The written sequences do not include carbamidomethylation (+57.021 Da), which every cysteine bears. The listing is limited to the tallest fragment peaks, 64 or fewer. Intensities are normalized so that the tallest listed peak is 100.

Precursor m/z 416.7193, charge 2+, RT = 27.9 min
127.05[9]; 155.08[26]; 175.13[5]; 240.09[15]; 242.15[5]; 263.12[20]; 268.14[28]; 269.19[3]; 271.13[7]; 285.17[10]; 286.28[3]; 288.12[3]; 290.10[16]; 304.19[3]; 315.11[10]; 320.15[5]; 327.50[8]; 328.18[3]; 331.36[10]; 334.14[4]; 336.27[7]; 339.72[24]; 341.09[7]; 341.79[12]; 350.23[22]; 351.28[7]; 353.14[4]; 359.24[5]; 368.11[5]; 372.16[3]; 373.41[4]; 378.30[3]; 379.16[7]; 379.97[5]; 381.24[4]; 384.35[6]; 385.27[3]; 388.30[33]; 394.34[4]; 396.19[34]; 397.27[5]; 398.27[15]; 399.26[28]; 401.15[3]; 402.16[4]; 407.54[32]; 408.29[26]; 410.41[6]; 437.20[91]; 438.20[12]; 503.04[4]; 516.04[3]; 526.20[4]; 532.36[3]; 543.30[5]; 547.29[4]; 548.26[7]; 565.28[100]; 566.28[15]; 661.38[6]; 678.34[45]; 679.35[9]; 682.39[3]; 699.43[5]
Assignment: GPLQFRD
ID confidence: 99%
Mods: none
Formula: C37H57N11O11
Bond coverage: 6 of 6
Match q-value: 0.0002
Specificity: one end was not made by the enzyme
Order not fixed by the main ion series: none
Explained peaks: 565.28 (y4) | 437.20 (y3) | 678.34 (y5) | 396.19 (b4) | 388.30 (y6 2+) | 407.54 (precursor-H2O 2+) | 268.14 (b3) | 155.08 (b2) | 339.72 (y5 2+) | 350.23 (b6 2+) | 290.10 (y2) | 566.28 (y4 13C) | 240.09 (a3) | 438.20 (y3 13C) | 127.05 (a2) | 679.35 (y5 13C) | 548.26 (y4-NH3) | 661.38 (y5-NH3) | 543.30 (b5) | 397.27 (b4 13C) | 699.43 (b6) | 547.29 (y4-H2O) | 526.20 (b5-NH3) | 682.39 (b6-NH3)

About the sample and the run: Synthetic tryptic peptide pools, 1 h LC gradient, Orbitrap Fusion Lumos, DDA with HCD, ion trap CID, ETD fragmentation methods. Sample details: run type: standard; material: synthetic tryptic peptide pool. Fragmented using CID. Fragments were measured at unit resolution, so match them within 0.5 m/z. Origin: chemical peptide synthesis.